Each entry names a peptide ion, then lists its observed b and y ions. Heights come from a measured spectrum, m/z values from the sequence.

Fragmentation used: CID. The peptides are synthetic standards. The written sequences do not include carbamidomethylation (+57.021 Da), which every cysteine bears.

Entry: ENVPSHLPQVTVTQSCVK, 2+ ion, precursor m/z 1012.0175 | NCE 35
(406.212, 10) <y3>
(493.244, 50) <y4>
(621.302, 20) <y5>
(664.305, 50) <b6>
(722.350, 100) <y6>
(748.898, 100) <y13++>
(777.389, 270) <b7>
(821.419, 40) <y7>
(840.941, 470) <y15++>
(890.475, 50) <y16++>
(922.466, 120) <y8>
(938.965, 20) <b17++>
(947.496, 80) <y17++>
(1021.535, 30) <y9>
(1101.569, 60) <b10>
(1149.593, 10) <y10>
(1202.616, 20) <b11>
(1246.646, 999) <y11>
(1301.685, 60) <b12>
(1359.730, 160) <y12>
(1402.733, 10) <b13>
(1496.789, 20) <y13>
(1530.791, 30) <b14>
(1583.821, 10) <y14>
(1680.874, 30) <y15>

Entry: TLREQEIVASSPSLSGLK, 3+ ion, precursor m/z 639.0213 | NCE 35
(302.687, 16) <y6++>
(351.213, 94) <y7++>
(371.240, 31) <b3>
(379.196, 31) <b6++>
(394.729, 47) <y8++>
(404.250, 62) <y4>
(435.738, 140) <b7++>
(438.245, 31) <y9++>
(473.764, 62) <y10++>
(485.272, 421) <b8++>
(500.283, 47) <b4>
(517.334, 47) <y5>
(520.790, 546) <b9++>
(523.298, 109) <y11++>
(564.306, 234) <b10++>
(579.840, 62) <y12++>
(604.366, 125) <y6>
(607.822, 406) <b11++>
(628.341, 172) <b5>
(656.349, 31) <b12++>
(699.865, 78) <b13++>
(701.419, 999) <y7>
(708.391, 47) <y14++>
(756.407, 47) <b14++>
(757.384, 78) <b6>
(772.912, 47) <y15++>
(788.451, 390) <y8>
(799.923, 78) <b15++>
(828.434, 47) <b16++>
(850.963, 47) <y16++>
(870.468, 203) <b7>
(875.483, 468) <y9>
(884.976, 125) <b17++>
(946.520, 234) <y10>
(969.536, 109) <b8>
(1045.589, 62) <y11>
(1214.638, 31) <b11>

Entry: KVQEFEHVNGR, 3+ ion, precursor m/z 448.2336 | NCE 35
(175.119, 50) <y1>
(228.171, 70) <b2>
(232.140, 60) <y2>
(243.140, 10) <b4++>
(291.659, 350) <y5++>
(346.183, 490) <y3>
(356.229, 40) <b3>
(429.714, 300) <y7++>
(445.252, 20) <y4>
(449.725, 10) <b7++>
(485.272, 260) <b4>
(494.236, 160) <y8++>
(499.259, 100) <b8++>
(556.280, 30) <b9++>
(558.265, 470) <y9++>
(582.311, 220) <y5>
(584.791, 30) <b10++>
(607.799, 999) <y10++>
(632.340, 70) <b5>
(711.353, 50) <y6>
(761.383, 120) <b6>
(858.422, 60) <y7>
(898.442, 20) <b7>
(987.464, 60) <y8>

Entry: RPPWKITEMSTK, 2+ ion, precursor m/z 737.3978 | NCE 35
(248.160, 182) <y2>
(254.161, 151) <b2>
(335.193, 303) <y3>
(348.665, 30) <y6++>
(389.740, 91) <b6++>
(405.207, 61) <y7++>
(440.264, 61) <b7++>
(466.233, 787) <y4>
(469.255, 61) <y8++>
(504.785, 151) <b8++>
(537.293, 363) <b4>
(562.294, 91) <y9++>
(570.305, 121) <b9++>
(595.276, 272) <y5>
(610.821, 272) <y10++>
(613.821, 454) <b10++>
(659.347, 394) <y11++>
(664.345, 939) <b11++>
(665.388, 818) <b5>
(696.323, 666) <y6>
(778.472, 484) <b6>
(809.407, 212) <y7>
(879.520, 151) <b7>
(937.502, 151) <y8>
(1008.562, 999) <b8>
(1123.582, 91) <y9>
(1139.603, 605) <b9>
(1220.634, 151) <y10>
(1226.635, 363) <b10>
(1317.687, 484) <y11>
(1327.683, 212) <b11>

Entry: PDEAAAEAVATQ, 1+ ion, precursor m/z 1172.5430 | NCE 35
(342.130, 30) <b3>
(413.167, 80) <b4>
(484.204, 60) <b5>
(555.241, 100) <b6>
(618.309, 20) <y6>
(684.284, 200) <b7>
(689.346, 40) <y7>
(755.321, 609) <b8>
(760.384, 30) <y8>
(854.389, 999) <b9>
(925.426, 779) <b10>
(1026.474, 839) <b11>

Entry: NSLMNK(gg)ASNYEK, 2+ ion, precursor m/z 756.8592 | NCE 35
(276.155, 70) <y2>
(315.166, 549) <b3>
(356.169, 80) <y6++>
(401.697, 40) <b6++>
(437.216, 20) <b7++>
(439.219, 270) <y3>
(446.207, 90) <b4>
(477.238, 60) <y7++>
(480.732, 20) <b8++>
(534.259, 110) <y8++>
(537.753, 10) <b9++>
(553.262, 360) <y4>
(560.250, 40) <b5>
(599.780, 200) <y9++>
(619.285, 220) <b10++>
(640.294, 749) <y5>
(656.322, 549) <y10++>
(683.806, 999) <b11++>
(699.838, 979) <y11++>
(711.331, 919) <y6>
(802.388, 350) <b6>
(873.425, 250) <b7>
(953.469, 310) <y7>
(960.457, 120) <b8>
(1067.512, 839) <y8>
(1074.500, 140) <b9>
(1198.552, 509) <y9>
(1237.563, 380) <b10>
(1311.636, 60) <y10>
(1366.606, 150) <b11>

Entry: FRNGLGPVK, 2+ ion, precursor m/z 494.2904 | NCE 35
(147.113, 70) <y1>
(246.181, 20) <y2>
(257.173, 20) <y5++>
(285.684, 20) <y6++>
(304.177, 70) <b2>
(323.177, 10) <b6++>
(343.234, 100) <y3>
(371.703, 80) <b7++>
(400.255, 210) <y4>
(418.220, 30) <b3>
(421.238, 60) <b8++>
(475.241, 70) <b4>
(513.340, 20) <y5>
(570.361, 70) <y6>
(588.325, 310) <b5>
(645.347, 380) <b6>
(684.404, 160) <y7>
(742.399, 50) <b7>
(840.505, 20) <y8>
(841.468, 999) <b8>

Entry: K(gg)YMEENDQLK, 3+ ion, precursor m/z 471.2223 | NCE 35
(136.074, 30) <imm Y>
(147.113, 130) <y1>
(252.145, 20) <y4++>
(260.197, 180) <y2>
(269.128, 80) <b3++>
(309.166, 470) <y5++>
(333.649, 270) <b4++>
(373.688, 210) <y6++>
(388.255, 190) <y3>
(398.171, 939) <b5++>
(406.208, 549) <b2>
(438.209, 210) <y7++>
(455.192, 300) <b6++>
(503.282, 739) <y4>
(512.706, 160) <b7++>
(537.249, 410) <b3>
(576.735, 160) <b8++>
(585.261, 40) <y9++>
(617.325, 999) <y5>
(633.277, 589) <b9++>
(666.292, 370) <b4>
(746.368, 220) <y6>
(795.334, 140) <b5>
(875.411, 80) <y7>

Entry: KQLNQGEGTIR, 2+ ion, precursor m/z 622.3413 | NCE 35
(257.161, 52) <b2>
(288.203, 52) <y2>
(335.188, 26) <b6++>
(370.245, 91) <b3>
(389.251, 39) <y3>
(428.220, 39) <b8++>
(446.272, 467) <y4>
(478.743, 26) <b9++>
(484.288, 52) <b4>
(558.294, 260) <y10++>
(575.315, 221) <y5>
(632.336, 493) <y6>
(760.395, 272) <y7>
(798.410, 156) <b7>
(855.432, 13) <b8>
(874.438, 675) <y8>
(956.480, 39) <b9>
(987.522, 999) <y9>
(1069.564, 91) <b10>
(1115.580, 571) <y10>

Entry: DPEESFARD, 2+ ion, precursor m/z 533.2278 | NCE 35
(213.087, 125) <b2>
(290.146, 175) <y2>
(298.145, 37) <y5++>
(342.130, 287) <b3>
(361.183, 300) <y3>
(362.667, 62) <y6++>
(427.188, 150) <y7++>
(466.709, 999) <b8++>
(471.172, 487) <b4>
(475.714, 624) <y8++>
(508.251, 524) <y4>
(558.204, 187) <b5>
(595.283, 849) <y5>
(705.273, 162) <b6>
(724.326, 649) <y6>
(776.310, 125) <b7>
(853.369, 187) <y7>
(932.411, 75) <b8>
(950.421, 25) <y8>

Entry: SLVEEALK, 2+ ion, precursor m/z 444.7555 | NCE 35
(147.113, 20) <y1>
(201.123, 270) <b2>
(331.234, 30) <y3>
(344.697, 20) <y6++>
(401.239, 30) <y7++>
(429.234, 30) <b4>
(558.277, 10) <b5>
(688.388, 999) <y6>
(742.398, 20) <b7>

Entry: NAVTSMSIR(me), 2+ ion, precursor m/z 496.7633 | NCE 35
(186.087, 110) <b2>
(189.135, 30) <y1>
(285.156, 519) <b3>
(302.219, 50) <y2>
(386.203, 110) <b4>
(389.251, 80) <y3>
(404.223, 40) <y7++>
(439.742, 40) <y8++>
(473.235, 30) <b5>
(520.291, 80) <y4>
(604.276, 30) <b6>
(607.323, 170) <y5>
(691.308, 20) <b7>
(708.371, 999) <y6>
(804.392, 10) <b8>
(807.439, 360) <y7>

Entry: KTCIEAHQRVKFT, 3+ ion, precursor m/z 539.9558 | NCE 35
(267.134, 59) <y2>
(389.732, 20) <y6++>
(420.705, 78) <b7++>
(458.262, 78) <y7++>
(484.735, 98) <b8++>
(493.780, 196) <y8++>
(494.297, 685) <y4>
(503.265, 118) <b4>
(558.301, 39) <y9++>
(562.785, 39) <b9++>
(612.319, 176) <b10++>
(614.844, 78) <y10++>
(632.307, 137) <b5>
(650.398, 78) <y5>
(676.367, 431) <b11++>
(694.859, 353) <y11++>
(703.344, 20) <b6>
(745.383, 999) <y12++>
(749.901, 509) <b12++>
(778.457, 215) <y6>
(840.403, 20) <b7>

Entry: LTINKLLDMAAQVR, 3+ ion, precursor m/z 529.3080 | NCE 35
(175.119, 20) <y1>
(201.627, 10) <y3++>
(215.139, 100) <b2>
(237.145, 20) <y4++>
(272.664, 20) <y5++>
(274.187, 60) <y2>
(328.223, 20) <b3>
(338.184, 80) <y6++>
(395.697, 60) <y7++>
(398.768, 50) <b7++>
(402.246, 150) <y3>
(442.266, 30) <b4>
(452.239, 30) <y8++>
(456.282, 140) <b8++>
(473.283, 619) <y4>
(508.781, 40) <y9++>
(521.802, 150) <b9++>
(544.320, 440) <y5>
(557.320, 300) <b10++>
(570.361, 30) <b5>
(572.829, 20) <y10++>
(592.839, 110) <b11++>
(629.850, 190) <y11++>
(656.868, 100) <b12++>
(675.361, 130) <y6>
(683.445, 60) <b6>
(686.392, 999) <y12++>
(706.403, 50) <b13++>
(736.916, 180) <y13++>
(790.388, 110) <y7>
(796.529, 90) <b7>
(911.556, 110) <b8>
(1042.597, 20) <b9>